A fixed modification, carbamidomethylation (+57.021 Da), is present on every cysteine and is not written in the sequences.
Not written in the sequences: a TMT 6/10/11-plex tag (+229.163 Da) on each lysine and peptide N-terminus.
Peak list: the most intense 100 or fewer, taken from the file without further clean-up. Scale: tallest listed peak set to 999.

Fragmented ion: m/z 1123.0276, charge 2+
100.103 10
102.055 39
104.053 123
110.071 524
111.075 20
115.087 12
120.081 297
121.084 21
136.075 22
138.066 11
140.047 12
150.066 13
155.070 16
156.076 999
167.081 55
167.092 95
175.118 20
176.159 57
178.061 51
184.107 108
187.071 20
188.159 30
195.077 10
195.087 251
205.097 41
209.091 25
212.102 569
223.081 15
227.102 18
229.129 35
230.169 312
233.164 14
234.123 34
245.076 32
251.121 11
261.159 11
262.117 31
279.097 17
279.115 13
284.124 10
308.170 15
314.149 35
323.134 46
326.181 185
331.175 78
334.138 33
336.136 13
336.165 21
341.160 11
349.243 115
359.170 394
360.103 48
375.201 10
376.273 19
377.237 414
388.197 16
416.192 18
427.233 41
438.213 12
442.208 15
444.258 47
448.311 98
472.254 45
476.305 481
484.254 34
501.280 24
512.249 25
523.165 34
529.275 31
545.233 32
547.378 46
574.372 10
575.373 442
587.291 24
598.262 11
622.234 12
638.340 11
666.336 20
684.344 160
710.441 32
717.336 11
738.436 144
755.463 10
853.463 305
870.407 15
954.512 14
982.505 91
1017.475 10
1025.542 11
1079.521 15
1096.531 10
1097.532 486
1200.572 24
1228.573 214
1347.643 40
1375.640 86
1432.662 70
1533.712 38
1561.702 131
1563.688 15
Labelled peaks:
  156.08 y1+
  326.18 y3+
  587.29 y5+
  684.34 y6+
  870.41 y8+
  1017.48 y9+
  377.24 b1+
  476.31 b2+
  575.37 b3+
  738.44 b4+
  853.46 b5+
  982.51 b6+
  1097.53 b7+
  1228.57 b8+
  1375.64 b9+
  1432.66 b10+
  1561.70 b11+
  138.07 y1-H2O+
  195.09 y2-H2O+
  308.17 y3-H2O+
  1079.52 b7-H2O+
  349.24 a1+
  448.31 a2+
  547.38 a3+
  710.44 a4+
  954.51 a6+
  1200.57 a8+
  1347.64 a9+
  1533.71 a11+
  184.11 internal-PN-CO
  187.07 internal-GE
  205.10 internal-FG
  209.09 internal-EP-H2O
  212.10 internal-PN
  227.10 internal-EP
  233.16 internal-FI-CO
  234.12 internal-NF-CO
  245.08 internal-DE
  251.12 internal-MF-CO
  261.16 internal-FI
  262.12 internal-NF
  279.10 internal-YD
  279.12 internal-MF
  284.12 internal-GEP
  334.14 internal-FGE
  336.14 internal-MFG
  359.17 internal-PNF
  360.10 internal-DED
  375.20 internal-NFI
  472.25 internal-PNFI
  523.17 internal-YDED
  529.28 internal-PNFIG
  102.06 Imm-E
  104.05 Imm-M
  110.07 Imm-H
  120.08 Imm-F
  136.08 Imm-Y
  230.17 cleaved tag
  111.08 Imm-H M+1
  121.08 Imm-F M+1
Top hit: FVVYDEDMFGEPNFIGH
Certainty: 99%
Next best: none close
Modifications: only the fixed ones
Theoretical neutral mass: 2244.0400 Da
Error: +0.3 ppm
Intensity explained: 88%
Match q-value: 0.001
Protein: Phosphoinositide phospholipase C (NEMVEDRAFT_v1g124290, A7SMY6)
Location: 602-618
Protein's organism: Nematostella vectensis
Precursor neutral mass: 2244.041 Da

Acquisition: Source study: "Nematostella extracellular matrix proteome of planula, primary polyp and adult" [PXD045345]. Sample origin: Nematostella vectensis. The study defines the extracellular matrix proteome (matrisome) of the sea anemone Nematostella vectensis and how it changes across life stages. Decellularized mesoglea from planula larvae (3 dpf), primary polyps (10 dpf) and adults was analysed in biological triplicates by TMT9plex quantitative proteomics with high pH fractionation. Recorded for this sample: material: decellularized mesoglea (extracellular matrix). The protein sample was treated with trypsin for digestion. The instrument used was Q Exactive.